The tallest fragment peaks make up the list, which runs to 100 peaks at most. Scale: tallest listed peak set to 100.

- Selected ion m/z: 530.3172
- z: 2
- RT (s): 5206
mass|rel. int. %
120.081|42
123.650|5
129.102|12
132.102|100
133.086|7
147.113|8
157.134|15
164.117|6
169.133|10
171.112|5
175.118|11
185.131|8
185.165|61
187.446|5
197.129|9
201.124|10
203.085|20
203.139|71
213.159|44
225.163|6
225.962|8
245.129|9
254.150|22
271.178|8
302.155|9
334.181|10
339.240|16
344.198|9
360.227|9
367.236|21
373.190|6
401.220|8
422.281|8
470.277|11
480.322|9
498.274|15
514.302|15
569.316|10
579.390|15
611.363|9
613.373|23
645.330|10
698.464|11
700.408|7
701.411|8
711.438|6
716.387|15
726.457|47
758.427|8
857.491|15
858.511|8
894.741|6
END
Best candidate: LVFPVGLMAL
Probability correct: 0.99
Could also be: nothing close
Theoretical neutral mass: 1058.6198 Da
Error: +0.0 ppm
Matched intensity: 69%
Bonds covered: 6 of 9
Measured neutral mass: 1058.620 Da
Specificity: one end was not made by the enzyme
Residues whose order the peaks leave open: L1-V2, P4-G6
Peak assignments: y(1) (132.102) | y(2) (203.139) | y(3) (334.181) | y(7) (700.408) | b(2) (213.159) | b(3) (360.227) | b(6) (613.373) | b(7) (726.457) | b(8) (857.491) | a(2) (185.165) | a(7) (698.464) | int(PV-CO) (169.133) | int(GL) (171.112) | int(PV) (197.129) | int(MA) (203.085) | int(FP) (245.129) | int(PVG) (254.150) | int(GLM) (302.155) | int(VFP) (344.198) | int(PVGL) (367.236) | int(GLMA) (373.190) | int(FPVG) (401.220) | int(PVGLM) (498.274) | imm F (120.081)

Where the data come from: This one is from Scophthalmus maximus. Sample conditions: material: liver lipid droplets; time: 48 hours post-injection; treatment: PBS injection (control). Digestion protease: trypsin. Instrument = Q Exactive HF; fragmentation = HCD.